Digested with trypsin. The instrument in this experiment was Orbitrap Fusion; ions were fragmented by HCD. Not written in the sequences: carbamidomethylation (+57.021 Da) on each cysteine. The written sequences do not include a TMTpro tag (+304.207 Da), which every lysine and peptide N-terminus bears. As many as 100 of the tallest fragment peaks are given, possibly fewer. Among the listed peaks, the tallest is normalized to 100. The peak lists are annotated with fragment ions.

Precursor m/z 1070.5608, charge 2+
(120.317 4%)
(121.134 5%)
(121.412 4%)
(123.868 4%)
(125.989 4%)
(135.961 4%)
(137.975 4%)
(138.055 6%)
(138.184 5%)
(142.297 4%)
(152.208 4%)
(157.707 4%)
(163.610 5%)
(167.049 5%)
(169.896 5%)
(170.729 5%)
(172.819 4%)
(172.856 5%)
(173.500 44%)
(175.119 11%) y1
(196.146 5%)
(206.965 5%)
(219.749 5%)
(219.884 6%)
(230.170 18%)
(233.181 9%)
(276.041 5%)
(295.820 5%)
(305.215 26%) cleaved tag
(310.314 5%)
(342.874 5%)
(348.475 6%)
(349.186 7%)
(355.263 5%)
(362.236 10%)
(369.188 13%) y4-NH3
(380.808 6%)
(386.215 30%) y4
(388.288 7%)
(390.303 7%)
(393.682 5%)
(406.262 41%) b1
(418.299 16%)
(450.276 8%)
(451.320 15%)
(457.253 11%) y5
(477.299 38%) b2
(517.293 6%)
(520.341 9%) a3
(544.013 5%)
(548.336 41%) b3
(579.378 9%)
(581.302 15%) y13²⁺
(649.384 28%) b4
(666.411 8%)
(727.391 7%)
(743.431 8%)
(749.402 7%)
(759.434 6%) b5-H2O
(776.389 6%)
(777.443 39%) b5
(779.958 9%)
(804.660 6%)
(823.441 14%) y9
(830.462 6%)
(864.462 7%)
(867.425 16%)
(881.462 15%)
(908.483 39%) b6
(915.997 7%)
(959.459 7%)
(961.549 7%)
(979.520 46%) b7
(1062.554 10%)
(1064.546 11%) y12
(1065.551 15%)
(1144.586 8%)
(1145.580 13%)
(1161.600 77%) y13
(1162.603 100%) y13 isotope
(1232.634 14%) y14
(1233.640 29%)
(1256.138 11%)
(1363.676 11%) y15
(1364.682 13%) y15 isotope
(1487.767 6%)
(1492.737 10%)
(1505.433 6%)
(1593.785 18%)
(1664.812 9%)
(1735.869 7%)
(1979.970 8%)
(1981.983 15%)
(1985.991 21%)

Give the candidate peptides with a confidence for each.
TAATQMAPPSGPPATAPGGR
Match confidence: 99%

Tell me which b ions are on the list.
b1, b2, b3, b4, b5, b6 and b7.